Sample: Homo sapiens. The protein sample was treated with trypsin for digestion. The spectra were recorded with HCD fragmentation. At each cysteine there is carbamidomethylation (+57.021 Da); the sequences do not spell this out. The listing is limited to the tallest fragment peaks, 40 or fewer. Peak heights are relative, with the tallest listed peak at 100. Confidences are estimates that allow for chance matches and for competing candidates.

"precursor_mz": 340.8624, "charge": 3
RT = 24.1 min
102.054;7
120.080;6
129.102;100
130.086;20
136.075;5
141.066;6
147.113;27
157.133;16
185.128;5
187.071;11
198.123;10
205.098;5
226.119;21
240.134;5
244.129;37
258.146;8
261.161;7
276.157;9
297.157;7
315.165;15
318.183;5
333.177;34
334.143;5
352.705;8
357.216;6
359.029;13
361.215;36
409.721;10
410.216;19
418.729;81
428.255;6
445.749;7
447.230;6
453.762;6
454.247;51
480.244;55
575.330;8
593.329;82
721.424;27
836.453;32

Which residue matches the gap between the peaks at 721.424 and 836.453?
The interval measures 115.029 and matches asparagine (N) with deamidation, residue mass 115.027.

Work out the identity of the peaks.
147.11 y1 +K, 276.16 y2 +E, 333.18 y3 +G, 480.24 y4 +F, 593.33 y5 +L, 721.42 y6 +K, 361.22 y6++, 836.45 y7 +N(+0.98), 418.73 y7++, 454.25 y8++ +A, 185.13 b2 +IA, 428.26 b4 +N(+0.98)K, 129.10 y1-H2O, 130.09 y1-NH3, 258.15 y2-H2O, 315.17 y3-H2O, 352.71 y6-NH3++, 409.72 y7-H2O++, 410.22 y7-NH3++, 157.13 a2, 187.07 AN(+0.98) internal, 205.10 FG internal, 244.13 N(+0.98)K internal, 261.16 LF internal, 318.18 LFG internal, 357.22 N(+0.98)KL internal, 102.05 immonium E, 120.08 immonium F

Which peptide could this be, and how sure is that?
IAN(+0.98)KLFGEK
Conf.: 99%
Runners-up: none found

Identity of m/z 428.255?
The peak at m/z 428.255 is the ion b4, which here means the first 4 residues (IANK), charge 1+.

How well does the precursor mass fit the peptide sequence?
The calculated m/z is 340.8623, so the error is +0.2 ppm.

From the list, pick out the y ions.
y1, y2, y3, y4, y5, y6, y7 and y8.